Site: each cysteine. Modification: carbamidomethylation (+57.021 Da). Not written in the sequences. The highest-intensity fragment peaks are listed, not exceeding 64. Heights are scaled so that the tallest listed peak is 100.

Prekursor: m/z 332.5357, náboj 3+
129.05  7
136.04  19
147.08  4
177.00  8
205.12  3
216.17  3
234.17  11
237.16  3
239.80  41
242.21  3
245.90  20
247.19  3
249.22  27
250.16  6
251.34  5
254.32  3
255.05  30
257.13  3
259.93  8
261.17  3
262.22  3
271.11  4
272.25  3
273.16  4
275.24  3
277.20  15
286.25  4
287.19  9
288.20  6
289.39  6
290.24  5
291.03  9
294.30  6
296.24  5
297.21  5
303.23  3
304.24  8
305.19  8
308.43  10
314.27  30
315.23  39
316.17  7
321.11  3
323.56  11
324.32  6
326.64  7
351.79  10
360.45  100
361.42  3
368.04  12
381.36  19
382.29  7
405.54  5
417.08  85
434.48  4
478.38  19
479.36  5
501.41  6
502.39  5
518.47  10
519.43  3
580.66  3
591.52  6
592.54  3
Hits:
1) YLKLPFSK, almost certain
Mods: none
Formula: C50H78N10O11
Calculated mass: 994.5852 Da
Mass error: +0.1 ppm
Matched intensity: 51%
Backbone bonds with an ion: 6 of 7
From protein: Dedicator of cytokinesis protein 4 (Dock4, P59764)
Organism: Mus musculus
Fragment ions: 234.17 y2, 239.80 y4^2, 249.22 a2, 259.93 b4^2, 277.20 b2, 296.24 y5^2, 308.43 b5^2, 360.45 y6^2, 381.36 y3, 382.29 y3 iso1, 417.08 y7^2, 478.38 y4, 479.36 y4 iso1, 518.47 b4, 519.43 b4 iso1, 591.52 y5, 592.54 y5 iso1

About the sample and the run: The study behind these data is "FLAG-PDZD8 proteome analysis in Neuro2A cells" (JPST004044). Taxonomy: Mus musculus. FLAG immunopurification from whole cell extracts, SDS-PAGE with silver staining, shotgun LC-MS/MS on an LTQ Orbitrap. Recorded for this sample: strain: Neuro2A; material: cells; extract: FLAG immunoprecipitate. enzyme=trypsin. Instrument of acquisition: LTQ Orbitrap. Expect fragment mass errors of up to 0.5 m/z.